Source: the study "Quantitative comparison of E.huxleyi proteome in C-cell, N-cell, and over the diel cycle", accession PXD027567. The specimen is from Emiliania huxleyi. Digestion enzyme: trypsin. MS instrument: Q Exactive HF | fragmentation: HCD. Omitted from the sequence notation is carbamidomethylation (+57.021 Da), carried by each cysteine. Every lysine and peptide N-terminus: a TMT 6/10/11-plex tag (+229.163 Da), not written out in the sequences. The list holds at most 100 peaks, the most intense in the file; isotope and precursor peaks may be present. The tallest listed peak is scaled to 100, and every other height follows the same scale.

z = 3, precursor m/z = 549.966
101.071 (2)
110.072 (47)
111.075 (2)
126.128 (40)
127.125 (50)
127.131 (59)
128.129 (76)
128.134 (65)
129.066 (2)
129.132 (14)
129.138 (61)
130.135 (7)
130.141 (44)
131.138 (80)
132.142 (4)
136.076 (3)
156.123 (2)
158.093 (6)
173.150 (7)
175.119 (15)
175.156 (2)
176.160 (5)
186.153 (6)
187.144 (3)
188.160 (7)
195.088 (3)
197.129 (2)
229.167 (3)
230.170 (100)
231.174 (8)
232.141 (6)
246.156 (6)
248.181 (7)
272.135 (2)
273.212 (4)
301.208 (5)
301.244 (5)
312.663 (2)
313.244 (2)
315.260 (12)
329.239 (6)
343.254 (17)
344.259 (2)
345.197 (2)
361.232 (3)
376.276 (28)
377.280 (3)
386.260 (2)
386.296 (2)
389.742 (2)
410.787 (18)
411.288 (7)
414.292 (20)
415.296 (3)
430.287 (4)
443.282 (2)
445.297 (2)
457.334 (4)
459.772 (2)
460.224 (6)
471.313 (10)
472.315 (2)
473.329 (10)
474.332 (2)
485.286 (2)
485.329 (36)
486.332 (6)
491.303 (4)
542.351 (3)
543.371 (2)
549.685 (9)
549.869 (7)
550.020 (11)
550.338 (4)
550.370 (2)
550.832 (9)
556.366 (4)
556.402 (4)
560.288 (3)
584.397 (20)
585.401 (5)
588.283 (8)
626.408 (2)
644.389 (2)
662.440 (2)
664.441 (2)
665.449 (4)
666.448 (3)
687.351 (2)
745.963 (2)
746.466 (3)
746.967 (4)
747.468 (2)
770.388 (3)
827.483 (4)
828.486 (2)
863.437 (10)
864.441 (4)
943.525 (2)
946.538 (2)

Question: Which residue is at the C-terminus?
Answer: R = arginine.

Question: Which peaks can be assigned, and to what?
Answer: 175.119 y1, 343.254 b1, 414.292 b2, 485.329 b3, 584.397 b4, 361.232 b5++, 389.742 b6++, 158.093 y1-NH3, 272.135 y2-NH3, 485.286 y4-CH4SO, 863.437 y8-CH4SO, 459.772 b8-H2O++, 315.260 a1, 386.296 a2, 457.334 a3, 556.402 a4, 110.072 imm. H, 136.076 imm. Y, 230.170 cleaved tag, 126.128 reporter ion, 127.125 reporter ion, 127.131 reporter ion, 128.129 reporter ion, 128.134 reporter ion, 129.132 reporter ion, 129.138 reporter ion, 130.135 reporter ion, 130.141 reporter ion, 131.138 reporter ion, 111.075 imm. H M+1, 132.142 reporter ion M+1, 231.174 cleaved tag M+1, 344.259 b1 M+1, 415.296 b2 M+1, 486.332 b3 M+1, 585.401 b4 M+1, 864.441 y8-CH4SO M+1

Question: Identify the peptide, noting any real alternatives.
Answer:
1. LAAVHGGTYM[Oxidation]LNR (99%)

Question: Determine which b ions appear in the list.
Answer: b1, b2, b3, b4, b5 and b6.